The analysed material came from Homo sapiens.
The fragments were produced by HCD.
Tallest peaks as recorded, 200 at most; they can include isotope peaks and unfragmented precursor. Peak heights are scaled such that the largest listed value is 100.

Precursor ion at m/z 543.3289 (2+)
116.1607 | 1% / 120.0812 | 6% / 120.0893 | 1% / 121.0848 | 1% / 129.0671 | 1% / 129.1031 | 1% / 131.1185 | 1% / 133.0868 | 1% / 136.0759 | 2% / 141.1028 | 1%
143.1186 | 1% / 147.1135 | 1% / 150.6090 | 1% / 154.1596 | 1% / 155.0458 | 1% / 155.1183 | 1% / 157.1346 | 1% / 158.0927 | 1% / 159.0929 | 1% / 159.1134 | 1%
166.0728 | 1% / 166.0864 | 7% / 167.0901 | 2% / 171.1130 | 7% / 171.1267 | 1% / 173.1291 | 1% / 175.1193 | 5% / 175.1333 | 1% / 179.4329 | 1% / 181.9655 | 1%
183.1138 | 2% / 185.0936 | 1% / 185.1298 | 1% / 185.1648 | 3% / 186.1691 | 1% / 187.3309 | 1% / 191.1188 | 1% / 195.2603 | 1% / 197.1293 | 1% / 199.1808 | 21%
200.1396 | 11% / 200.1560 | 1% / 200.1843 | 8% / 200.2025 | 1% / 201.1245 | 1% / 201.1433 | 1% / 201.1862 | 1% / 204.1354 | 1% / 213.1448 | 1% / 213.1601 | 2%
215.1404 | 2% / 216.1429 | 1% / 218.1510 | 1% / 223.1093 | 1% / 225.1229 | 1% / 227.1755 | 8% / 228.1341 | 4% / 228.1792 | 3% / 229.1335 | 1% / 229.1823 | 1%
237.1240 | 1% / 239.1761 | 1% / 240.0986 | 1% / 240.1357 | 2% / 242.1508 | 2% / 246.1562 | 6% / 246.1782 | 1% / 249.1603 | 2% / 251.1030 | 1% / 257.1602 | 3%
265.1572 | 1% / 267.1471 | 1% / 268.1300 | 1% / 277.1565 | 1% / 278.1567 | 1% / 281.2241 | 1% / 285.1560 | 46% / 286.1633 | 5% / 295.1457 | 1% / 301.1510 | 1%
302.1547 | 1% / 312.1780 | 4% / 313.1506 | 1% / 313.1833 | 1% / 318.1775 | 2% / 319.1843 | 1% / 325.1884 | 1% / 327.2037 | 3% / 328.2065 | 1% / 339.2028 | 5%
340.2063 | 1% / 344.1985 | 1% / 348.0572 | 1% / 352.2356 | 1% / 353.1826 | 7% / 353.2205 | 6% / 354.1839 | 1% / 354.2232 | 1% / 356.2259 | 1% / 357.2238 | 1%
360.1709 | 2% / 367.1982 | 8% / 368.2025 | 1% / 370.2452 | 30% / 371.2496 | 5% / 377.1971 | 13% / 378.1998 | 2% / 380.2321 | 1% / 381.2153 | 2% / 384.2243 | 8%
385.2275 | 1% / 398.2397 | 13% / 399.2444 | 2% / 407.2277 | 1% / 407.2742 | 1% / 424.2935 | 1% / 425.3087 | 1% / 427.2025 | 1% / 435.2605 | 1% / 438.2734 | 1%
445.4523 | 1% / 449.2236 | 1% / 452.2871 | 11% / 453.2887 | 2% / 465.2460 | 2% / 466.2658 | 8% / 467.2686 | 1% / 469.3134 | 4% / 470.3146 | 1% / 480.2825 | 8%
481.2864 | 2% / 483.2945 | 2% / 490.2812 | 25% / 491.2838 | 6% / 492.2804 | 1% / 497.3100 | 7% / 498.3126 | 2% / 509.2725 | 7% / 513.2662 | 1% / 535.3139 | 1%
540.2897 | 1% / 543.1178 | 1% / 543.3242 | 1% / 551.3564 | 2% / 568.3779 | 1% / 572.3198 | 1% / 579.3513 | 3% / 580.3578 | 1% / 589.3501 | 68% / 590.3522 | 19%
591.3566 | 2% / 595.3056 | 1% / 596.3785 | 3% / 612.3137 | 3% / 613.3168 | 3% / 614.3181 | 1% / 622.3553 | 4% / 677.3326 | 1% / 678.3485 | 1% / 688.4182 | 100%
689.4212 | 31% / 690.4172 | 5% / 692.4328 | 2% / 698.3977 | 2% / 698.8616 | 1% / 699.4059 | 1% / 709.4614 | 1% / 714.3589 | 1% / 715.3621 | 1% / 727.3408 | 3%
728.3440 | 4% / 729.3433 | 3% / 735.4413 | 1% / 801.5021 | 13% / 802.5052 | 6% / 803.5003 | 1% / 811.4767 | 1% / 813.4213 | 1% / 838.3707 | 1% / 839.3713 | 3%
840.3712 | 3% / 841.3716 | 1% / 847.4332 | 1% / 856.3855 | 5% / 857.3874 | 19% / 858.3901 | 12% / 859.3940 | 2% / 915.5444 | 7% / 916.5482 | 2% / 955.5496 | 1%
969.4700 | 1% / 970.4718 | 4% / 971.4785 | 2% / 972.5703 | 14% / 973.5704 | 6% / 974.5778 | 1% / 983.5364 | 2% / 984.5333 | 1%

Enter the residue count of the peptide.
It contains 10 residues.

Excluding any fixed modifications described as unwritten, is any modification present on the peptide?
None to report.

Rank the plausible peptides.
IGNIVVLMAR
How sure: 99%

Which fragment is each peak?
| m/z | ion |
|---|---|
| 143.1186 | a2 |
| 158.0927 | y1-NH3 |
| 171.1130 | b2 |
| 175.1193 | y1 |
| 185.1648 | internal IV-CO |
| 186.1691 | internal IV-CO isotope |
| 200.1396 | internal NI-CO |
| 213.1601 | internal IV |
| 228.1341 | internal NI |
| 246.1562 | y2 |
| 257.1602 | a3 |
| 267.1471 | b3-H2O |
| 268.1300 | b3-NH3 |
| 285.1560 | b3 |
| 327.2037 | internal NIV |
| 328.2065 | internal NIV isotope |
| 344.1985 | internal VLM |
| 360.1709 | y3-NH3 |
| 370.2452 | a4 |
| 371.2496 | a4 isotope |
| 377.1971 | y3 |
| 378.1998 | y3 isotope |
| 380.2321 | b4-H2O |
| 381.2153 | b4-NH3 |
| 384.2243 | internal GNIV |
| 385.2275 | internal GNIV isotope |
| 398.2397 | b4 |
| 399.2444 | b4 isotope |
| 469.3134 | a5 |
| 470.3146 | a5 isotope |
| 480.2825 | b5-NH3 |
| 481.2864 | b5-NH3 isotope |
| 490.2812 | y4 |
| 491.2838 | y4 isotope |
| 497.3100 | b5 |
| 498.3126 | b5 isotope |
| 572.3198 | y5-NH3 |
| 579.3513 | b6-NH3 |
| 580.3578 | b6-NH3 isotope |
| 589.3501 | y5 |
| 590.3522 | y5 isotope |
| 591.3566 | y5 2nd isotope |
| 596.3785 | b6 |
| 688.4182 | y6 |
| 689.4212 | y6 isotope |
| 692.4328 | b7-NH3 |
| 709.4614 | b7 |
| 801.5021 | y7 |
| 802.5052 | y7 isotope |
| 915.5444 | y8 |
| 916.5482 | y8 isotope |
| 955.5496 | y9-NH3 |
| 972.5703 | y9 |
| 973.5704 | y9 isotope |
| 974.5778 | y9 2nd isotope |